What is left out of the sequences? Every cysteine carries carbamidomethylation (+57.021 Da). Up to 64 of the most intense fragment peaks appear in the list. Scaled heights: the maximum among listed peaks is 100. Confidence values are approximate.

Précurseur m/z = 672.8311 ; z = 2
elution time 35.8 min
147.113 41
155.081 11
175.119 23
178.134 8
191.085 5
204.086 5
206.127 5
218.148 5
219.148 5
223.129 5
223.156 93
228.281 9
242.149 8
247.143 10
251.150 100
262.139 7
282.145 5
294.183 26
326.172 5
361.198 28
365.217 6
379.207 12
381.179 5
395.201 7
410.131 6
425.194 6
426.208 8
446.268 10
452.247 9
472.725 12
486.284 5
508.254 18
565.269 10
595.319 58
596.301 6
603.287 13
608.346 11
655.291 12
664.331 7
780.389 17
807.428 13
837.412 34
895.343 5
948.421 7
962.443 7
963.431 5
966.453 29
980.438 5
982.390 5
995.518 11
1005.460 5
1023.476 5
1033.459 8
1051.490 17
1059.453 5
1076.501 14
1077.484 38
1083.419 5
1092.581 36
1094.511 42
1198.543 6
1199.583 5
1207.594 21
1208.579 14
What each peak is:
- 147.11: y1
- 294.18: y2
- 365.22: y3
- 452.25: y4
- 596.30: y6
- 780.39: y8
- 837.41: y9
- 966.45: y10
- 1094.51: y11
- 1207.59: y12
- 251.15: b2
- 379.21: b3
- 508.25: b4
- 565.27: b5
- 980.44: b10
- 1051.49: b11
- 1198.54: b12
- 1076.50: y11-H2O
- 1077.48: y11-NH3
- 361.20: b3-H2O
- 962.44: b10-H2O
- 963.43: b10-NH3
- 1033.46: b11-H2O
- 223.16: a2
- 664.33: parent-NH3^2
- 155.08: int GP
- 242.15: int LQ
Sequence: HLQEGPSSGSAFK - 99%
Elemental formula: C58H89N17O20; Theoretical neutral mass: 1343.6470 Da; Matched intensity: 63%; Bonds covered: 10 of 12; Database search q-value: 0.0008; Specificity: one end was not made by the enzyme; Order not fixed by the main ion series: P6-S7, S8-G9

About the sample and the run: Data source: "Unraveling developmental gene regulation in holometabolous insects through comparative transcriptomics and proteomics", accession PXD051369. Origin (species): Bombyx mori. The digest was prepared with trypsin. These are HCD spectra acquired on Orbitrap Exploris 480.